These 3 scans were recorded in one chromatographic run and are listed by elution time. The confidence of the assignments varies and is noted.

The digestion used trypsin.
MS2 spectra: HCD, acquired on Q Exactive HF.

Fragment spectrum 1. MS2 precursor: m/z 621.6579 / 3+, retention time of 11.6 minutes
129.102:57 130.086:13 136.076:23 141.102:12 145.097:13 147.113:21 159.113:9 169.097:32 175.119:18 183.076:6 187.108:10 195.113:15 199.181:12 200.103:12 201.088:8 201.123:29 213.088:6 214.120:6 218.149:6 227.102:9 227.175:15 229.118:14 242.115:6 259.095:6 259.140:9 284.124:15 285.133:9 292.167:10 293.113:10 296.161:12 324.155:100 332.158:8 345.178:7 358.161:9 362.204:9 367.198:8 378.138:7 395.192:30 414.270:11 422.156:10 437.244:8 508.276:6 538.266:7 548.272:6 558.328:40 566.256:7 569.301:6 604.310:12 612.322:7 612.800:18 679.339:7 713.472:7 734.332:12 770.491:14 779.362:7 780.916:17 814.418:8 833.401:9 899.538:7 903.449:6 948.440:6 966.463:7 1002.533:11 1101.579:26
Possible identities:
- VSDPAYKPSEATTTPVAK at M+1 | fairly confident
Elemental formula: C82H132N20O29 | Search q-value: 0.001
Fragment matches:
ion	m/z
y1	147.113
y2	218.149
y3^2	159.113
y4	414.270
y11	1101.579
y15^2	780.916
b2	187.108
y1-H2O	129.102
y1-NH3	130.086
y2-NH3	201.123
b2-H2O	169.097
b3-H2O	284.124
int PAY	332.158
immonium Y	136.076

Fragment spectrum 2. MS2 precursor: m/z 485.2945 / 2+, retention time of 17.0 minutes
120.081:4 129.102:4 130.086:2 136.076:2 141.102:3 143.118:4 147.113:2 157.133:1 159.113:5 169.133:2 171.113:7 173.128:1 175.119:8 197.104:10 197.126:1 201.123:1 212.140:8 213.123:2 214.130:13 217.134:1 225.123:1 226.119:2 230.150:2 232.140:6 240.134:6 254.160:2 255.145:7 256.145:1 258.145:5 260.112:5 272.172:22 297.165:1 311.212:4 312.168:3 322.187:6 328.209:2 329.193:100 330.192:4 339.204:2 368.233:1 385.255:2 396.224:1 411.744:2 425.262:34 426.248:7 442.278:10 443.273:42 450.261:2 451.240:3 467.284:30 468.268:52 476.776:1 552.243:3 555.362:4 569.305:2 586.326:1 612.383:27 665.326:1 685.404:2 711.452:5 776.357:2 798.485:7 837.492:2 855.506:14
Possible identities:
- LGSVGIIGPR at M+1 | fairly confident
Elemental formula: C43H77N13O12 | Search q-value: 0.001
Fragment matches:
ion	m/z
y1	175.119
y2	272.172
y3	329.193
y4	442.278
y5	555.362
y6	612.383
y7	711.452
y8	798.485
y9	855.506
b2	171.113
b3	258.145
y2-H2O	254.160
y2-NH3	255.145
y3-NH3	312.168
y9-H2O	837.492
b3-H2O	240.134
b4-H2O	339.204
b5-H2O	396.224
a2	143.118
a3	230.150

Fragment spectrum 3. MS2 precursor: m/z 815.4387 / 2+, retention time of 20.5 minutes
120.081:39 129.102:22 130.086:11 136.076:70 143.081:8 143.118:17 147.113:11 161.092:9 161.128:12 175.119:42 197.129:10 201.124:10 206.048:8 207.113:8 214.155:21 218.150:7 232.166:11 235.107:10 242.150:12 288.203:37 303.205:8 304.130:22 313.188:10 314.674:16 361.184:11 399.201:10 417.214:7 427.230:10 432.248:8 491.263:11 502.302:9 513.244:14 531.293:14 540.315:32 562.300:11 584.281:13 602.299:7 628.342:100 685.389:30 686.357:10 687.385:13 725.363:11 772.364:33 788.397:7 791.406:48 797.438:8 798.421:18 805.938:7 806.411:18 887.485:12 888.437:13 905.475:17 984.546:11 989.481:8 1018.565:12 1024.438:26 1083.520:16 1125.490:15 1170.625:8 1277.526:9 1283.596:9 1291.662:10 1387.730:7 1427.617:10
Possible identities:
- QIAFNAGLEPGVVADK at M+1 | tentative
Fragment matches:
ion	m/z
y1	147.113
y4	432.248
y7	685.389
y10	984.546
y14	1387.730
b2	242.150
b3	313.188
y1-H2O	129.102
y1-NH3	130.086
b8-H2O	797.438
b8-NH3	798.421
a2	214.155
precursor-H2O^2	805.938
immonium F	120.081